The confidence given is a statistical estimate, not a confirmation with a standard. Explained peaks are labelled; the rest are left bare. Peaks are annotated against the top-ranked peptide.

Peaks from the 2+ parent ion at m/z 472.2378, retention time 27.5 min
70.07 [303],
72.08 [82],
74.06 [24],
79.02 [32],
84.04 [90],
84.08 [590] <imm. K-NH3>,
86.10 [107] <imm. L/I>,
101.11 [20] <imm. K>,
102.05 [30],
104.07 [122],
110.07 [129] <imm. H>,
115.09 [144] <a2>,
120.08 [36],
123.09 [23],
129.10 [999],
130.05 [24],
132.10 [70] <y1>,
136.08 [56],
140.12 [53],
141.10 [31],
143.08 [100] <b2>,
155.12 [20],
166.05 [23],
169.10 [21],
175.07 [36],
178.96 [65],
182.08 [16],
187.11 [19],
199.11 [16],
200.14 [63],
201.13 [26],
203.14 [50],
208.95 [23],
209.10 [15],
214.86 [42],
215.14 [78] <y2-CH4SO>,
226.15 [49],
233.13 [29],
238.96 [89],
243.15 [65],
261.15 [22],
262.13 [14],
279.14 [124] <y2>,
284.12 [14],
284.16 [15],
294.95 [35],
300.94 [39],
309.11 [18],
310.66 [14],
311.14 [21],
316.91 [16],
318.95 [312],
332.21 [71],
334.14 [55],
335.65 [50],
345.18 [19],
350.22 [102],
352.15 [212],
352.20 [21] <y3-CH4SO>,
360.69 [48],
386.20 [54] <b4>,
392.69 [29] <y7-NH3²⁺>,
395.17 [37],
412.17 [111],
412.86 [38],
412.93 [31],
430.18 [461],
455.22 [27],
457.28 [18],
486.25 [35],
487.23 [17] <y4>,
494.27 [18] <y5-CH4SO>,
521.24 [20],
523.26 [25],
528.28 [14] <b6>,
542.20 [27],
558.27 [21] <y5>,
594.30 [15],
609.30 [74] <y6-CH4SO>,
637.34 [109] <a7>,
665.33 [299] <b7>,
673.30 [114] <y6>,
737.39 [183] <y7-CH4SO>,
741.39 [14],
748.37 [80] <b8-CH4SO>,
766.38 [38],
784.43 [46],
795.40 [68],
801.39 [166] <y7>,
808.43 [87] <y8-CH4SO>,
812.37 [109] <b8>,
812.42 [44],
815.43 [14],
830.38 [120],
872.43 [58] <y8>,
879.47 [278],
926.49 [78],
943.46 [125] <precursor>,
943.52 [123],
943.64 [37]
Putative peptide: AAKDAAHM[+15.9949]L - high
Mods: oxidation on M8 | Elemental formula: C39H66N12O13S | Theoretical neutral mass: 942.4593 Da | Mass error: +1.8 ppm | Matched intensity: 35% | From protein: Sperm-associated antigen 7 (SPAG7, O75391)
Looks chimeric with: KSKNPGEAL/2 at m/z 472.26, with y2 203.14, y5 486.25, b7 741.39, b8 812.42, y8 815.43

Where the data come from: Organisms in this study: Homo sapiens and Human immunodeficiency virus 1. No protease was added before measurement. Acquisition instrument: Q Exactive HF.